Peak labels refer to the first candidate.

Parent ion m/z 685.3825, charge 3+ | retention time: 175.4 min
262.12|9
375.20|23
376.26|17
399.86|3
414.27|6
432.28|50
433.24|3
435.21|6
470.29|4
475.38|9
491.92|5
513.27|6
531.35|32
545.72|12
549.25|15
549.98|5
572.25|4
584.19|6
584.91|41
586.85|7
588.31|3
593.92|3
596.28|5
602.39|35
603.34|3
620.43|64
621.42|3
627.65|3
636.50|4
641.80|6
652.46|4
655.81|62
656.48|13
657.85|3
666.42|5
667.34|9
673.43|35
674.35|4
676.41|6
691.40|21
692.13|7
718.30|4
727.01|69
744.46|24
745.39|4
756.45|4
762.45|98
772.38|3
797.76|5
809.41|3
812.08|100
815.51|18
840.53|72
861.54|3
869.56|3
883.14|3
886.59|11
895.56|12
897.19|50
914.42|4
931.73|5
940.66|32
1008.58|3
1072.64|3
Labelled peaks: 812.08 -> b16²⁺ | 762.45 -> b15²⁺ | 840.53 -> b17²⁺ | 727.01 -> b14²⁺ | 620.43 -> b11²⁺ | 655.81 -> b12²⁺ | 432.28 -> y4 | 897.19 -> b18²⁺ | 584.91 -> b10²⁺ | 673.43 -> y7 | 602.39 -> y6 | 940.66 -> b19²⁺ | 531.35 -> y5 | 744.46 -> y8 | 375.20 -> y3 | 691.40 -> b13²⁺ | 815.51 -> y9 | 549.25 -> b9²⁺ | 886.59 -> y10 | 262.12 -> y2 | 414.27 -> y4-H2O | 491.92 -> b8²⁺ | 745.39 -> y8+i | 674.35 -> y7+i | 603.34 -> y6+i | 1072.64 -> y12 | 433.24 -> y4+i | 869.56 -> b7
Plausible peptides:
1. (tmt)-HAAAAFALDAAAAAAVGLSR, probability 0.99
Modified residues: a TMT 6/10/11-plex tag on the N-terminus
Calculated mass: 2053.1272 Da
Precursor error: -0.7 ppm
Explained intensity: 82%
Bond coverage: 13 of 19
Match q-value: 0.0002
Source protein: Putative RNA-binding protein 15B (RBM15B, Q8NDT2)
Protein's organism: Homo sapiens
Order not fixed by the main ion series: H1-A7

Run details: Species of origin: Homo sapiens. Experimental condition: run type: fraction series; strain: Jurkat; material: cells; health: T-cell acute lymphoblastic leukemia cell line; time: 4 hours; tmt channels: vehicle (DMSO) x3, ALV1 1 µM, ALV2 1 µM; fraction: 9. Proteins were proteolysed with trypsin. The fragmentation method was CID, and the measurements were made on Orbitrap Fusion Lumos. Fragments were measured at unit resolution, so match them within 0.5 m/z.